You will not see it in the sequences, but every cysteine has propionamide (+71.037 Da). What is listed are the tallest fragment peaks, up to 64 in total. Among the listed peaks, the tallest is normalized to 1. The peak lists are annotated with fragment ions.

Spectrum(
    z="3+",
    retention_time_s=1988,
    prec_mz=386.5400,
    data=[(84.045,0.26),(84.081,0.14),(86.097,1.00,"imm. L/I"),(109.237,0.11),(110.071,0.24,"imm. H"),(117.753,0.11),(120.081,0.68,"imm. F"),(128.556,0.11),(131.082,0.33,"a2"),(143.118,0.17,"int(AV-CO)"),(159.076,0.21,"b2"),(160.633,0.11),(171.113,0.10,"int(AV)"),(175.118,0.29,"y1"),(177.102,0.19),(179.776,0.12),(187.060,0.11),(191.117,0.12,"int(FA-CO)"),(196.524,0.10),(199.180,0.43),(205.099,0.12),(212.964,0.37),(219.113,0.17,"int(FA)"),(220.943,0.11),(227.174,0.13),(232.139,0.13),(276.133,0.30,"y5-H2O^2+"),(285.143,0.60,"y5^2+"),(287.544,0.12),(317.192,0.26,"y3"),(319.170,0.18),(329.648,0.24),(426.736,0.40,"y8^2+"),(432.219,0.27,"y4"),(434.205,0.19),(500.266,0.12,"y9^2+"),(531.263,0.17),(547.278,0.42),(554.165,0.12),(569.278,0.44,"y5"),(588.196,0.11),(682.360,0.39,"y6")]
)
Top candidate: TGFAVIHDAAR
Match probability: 99%
Modified residues: none
Elemental formula: C51H80N16O15
Bonds covered: 7 of 10
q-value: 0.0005
From protein: Cyclin-dependent kinase 4 inhibitor C (CDKN2C, A7MBB9)
Residues: 69-79

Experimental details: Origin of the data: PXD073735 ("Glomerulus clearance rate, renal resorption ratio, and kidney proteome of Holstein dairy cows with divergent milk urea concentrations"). The sample was sourced from Bos taurus. Experimental condition: strain: German Holstein; material: kidney cortex and medulla; medium: total mixed ration, 15% crude protein. Enzyme: trypsin. Instrument = Q Exactive HF.